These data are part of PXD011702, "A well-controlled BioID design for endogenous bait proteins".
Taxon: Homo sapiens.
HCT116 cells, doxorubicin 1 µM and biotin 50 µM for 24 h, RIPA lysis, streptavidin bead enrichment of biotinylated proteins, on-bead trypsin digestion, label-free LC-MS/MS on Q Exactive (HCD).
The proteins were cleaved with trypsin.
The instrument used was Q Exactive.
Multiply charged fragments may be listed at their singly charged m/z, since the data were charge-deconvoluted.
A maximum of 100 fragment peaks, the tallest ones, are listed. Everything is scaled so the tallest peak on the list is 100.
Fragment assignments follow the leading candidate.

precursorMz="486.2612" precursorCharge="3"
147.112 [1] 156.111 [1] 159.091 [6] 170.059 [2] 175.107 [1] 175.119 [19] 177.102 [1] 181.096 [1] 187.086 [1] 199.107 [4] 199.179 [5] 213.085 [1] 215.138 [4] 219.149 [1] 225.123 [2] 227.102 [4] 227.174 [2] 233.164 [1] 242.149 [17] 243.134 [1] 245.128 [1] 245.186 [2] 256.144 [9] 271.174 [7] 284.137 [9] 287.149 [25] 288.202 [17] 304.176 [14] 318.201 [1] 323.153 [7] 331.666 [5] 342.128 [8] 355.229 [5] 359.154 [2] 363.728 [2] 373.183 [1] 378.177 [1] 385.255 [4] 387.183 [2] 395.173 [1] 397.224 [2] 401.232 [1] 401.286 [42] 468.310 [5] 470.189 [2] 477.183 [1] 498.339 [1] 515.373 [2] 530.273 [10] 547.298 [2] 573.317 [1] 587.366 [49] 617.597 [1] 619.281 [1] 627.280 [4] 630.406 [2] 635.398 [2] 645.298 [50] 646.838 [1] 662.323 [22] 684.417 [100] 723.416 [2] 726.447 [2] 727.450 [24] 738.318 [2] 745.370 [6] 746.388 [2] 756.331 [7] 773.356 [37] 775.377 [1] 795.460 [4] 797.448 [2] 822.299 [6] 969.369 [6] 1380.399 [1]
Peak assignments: 175.12 -> y1 +R | 288.20 -> y2 +L | 401.29 -> y3 +L | 587.37 -> y4 +W | 684.42 -> y5 +P | 304.18 -> b2 +FR | 401.23 -> b3 +P | 530.27 -> b4 +E | 645.30 -> b5 +D | 323.15 -> b5^2 | 773.36 -> b6 +Q | 387.18 -> b6^2 | 271.17 -> y2-17 | 646.84 -> y10-17^2 | 287.15 -> b2-17 | 756.33 -> b6-17 | 378.18 -> b6-18^2 | 199.11 -> internal PE-28 | 199.18 -> internal LL-28 | 227.10 -> internal PE | 227.17 -> internal LL | 256.14 -> internal PW-28 | 284.14 -> internal PW | 342.13 -> internal PED | 397.22 -> internal PWL | 470.19 -> internal PEDQ | 159.09 -> imm(W)
Interpretation: FRPEDQPWLLR (prob. 99%)
Precursor mass error: -0.4 ppm
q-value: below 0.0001
Observed mass: 1455.762 Da
Termini: one end was not made by the enzyme
Residues whose order the peaks leave open: F1-R2